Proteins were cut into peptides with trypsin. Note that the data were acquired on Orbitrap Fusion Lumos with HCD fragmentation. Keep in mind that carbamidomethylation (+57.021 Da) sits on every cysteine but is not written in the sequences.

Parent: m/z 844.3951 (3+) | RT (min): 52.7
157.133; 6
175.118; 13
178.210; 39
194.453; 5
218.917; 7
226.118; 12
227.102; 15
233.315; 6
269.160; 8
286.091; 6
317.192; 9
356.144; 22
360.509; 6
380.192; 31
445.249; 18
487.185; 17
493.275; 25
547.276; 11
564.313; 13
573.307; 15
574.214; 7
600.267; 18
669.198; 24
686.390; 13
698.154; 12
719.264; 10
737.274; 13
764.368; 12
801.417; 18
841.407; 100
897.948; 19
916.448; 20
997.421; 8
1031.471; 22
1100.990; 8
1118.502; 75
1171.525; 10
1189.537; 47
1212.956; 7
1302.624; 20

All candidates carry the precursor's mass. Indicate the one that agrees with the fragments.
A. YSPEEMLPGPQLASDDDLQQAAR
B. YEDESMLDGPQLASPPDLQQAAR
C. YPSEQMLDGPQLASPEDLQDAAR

The answer is A.

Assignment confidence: very strong
Annotated peaks:
- y1, 175.118
- internal PQ, 226.118
- internal PE, 227.102
- y3, 317.192
- internal PEE, 356.144
- internal PGPQ, 380.192
- y4, 445.249
- internal PEEM, 487.185
- internal PGPQL, 493.275
- internal PGPQLA, 564.313
- y5, 573.307
- internal PEEML, 600.267
- y6, 686.390
- b6-H2O, 719.264
- b6, 737.274
- y14++, 764.368
- y7, 801.417
- y16++, 841.407
- y17++, 897.948
- y8, 916.448
- y9, 1031.471
- y10, 1118.502
- y11-H2O, 1171.525
- y11, 1189.537
- y12, 1302.624